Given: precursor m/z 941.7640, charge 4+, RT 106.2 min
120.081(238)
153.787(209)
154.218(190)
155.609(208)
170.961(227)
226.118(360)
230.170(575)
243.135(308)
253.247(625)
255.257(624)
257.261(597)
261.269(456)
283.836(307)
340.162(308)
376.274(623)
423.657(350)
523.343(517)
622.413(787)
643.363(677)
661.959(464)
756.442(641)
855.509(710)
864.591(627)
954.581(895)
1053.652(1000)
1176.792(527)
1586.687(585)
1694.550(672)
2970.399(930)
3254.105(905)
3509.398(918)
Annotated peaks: 376.274 y1 +K(+229.16), 523.343 y2 +F, 622.413 y3 +V, 643.363 b3 +(+229.16)-K(+100.02)GQ, 756.442 b4 +L, 855.509 b5 +V, 954.581 b6 +V, 1053.652 b7 +V, 340.162 int PQN, 120.081 F immonium, 230.170 tag ion
Interpretation: (+229.16)-K(+100.02)GQLVVVPQNFVVAEQAGEEEGLEYVVFK(+229.16), tentative

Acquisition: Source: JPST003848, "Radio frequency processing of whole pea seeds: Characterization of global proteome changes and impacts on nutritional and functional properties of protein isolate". The sample was taken from Lathyrus oleraceus subsp. oleraceus. Sample conditions: material: seed protein isolate. Digestion protease: trypsin. Acquisition instrument: Q Exactive.